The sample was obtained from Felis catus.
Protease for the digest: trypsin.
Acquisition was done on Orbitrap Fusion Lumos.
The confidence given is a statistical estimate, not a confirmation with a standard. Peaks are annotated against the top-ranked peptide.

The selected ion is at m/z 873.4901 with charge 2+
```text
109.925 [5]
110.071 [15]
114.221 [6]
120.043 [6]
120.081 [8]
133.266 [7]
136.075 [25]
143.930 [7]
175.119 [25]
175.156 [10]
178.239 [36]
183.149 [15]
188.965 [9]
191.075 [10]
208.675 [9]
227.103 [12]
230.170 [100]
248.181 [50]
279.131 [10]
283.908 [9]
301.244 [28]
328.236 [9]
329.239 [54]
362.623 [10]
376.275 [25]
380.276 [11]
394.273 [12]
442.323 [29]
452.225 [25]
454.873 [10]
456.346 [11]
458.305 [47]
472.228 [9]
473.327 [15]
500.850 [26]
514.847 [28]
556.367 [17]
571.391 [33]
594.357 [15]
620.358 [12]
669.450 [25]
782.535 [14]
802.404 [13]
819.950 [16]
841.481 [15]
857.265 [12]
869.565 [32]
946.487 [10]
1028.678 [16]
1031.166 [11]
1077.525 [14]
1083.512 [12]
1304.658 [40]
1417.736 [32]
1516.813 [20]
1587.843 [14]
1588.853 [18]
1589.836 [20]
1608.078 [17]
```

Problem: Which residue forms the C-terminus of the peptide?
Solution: Arginine (R)

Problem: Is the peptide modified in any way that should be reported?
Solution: Yes. Modification(s): a TMT 6/10/11-plex tag on the N-terminus.

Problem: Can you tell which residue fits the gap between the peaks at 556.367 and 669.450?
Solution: The distance between the peaks is 113.083, which fits the residue mass of leucine or isoleucine (L/I), 113.084.

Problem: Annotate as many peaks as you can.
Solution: {"y1 +R": 175.119, "y3 +NY": 452.225, "y9": 1077.525, "y12 +GGI": 1304.658, "y13 +I": 1417.736, "b1 +[+229.1629]-V": 329.239, "b2 +I": 442.323, "b4 +GG": 556.367, "b5 +I": 669.450, "b6 +I": 782.535, "b7 +S": 869.565, "a1": 301.244, "Imm-Y": 136.075, "tag ion": 230.170}

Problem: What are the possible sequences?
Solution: [+229.1629]-VIGGIISPVNDNYR
Est. probability: 99%
Alternative assignments: none

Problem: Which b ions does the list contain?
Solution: b1, b2, b4, b5, b6 and b7.

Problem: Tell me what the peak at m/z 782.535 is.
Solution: The signal at m/z 782.535 corresponds to b6, namely the first 6 residues (VIGGII), charge 1+.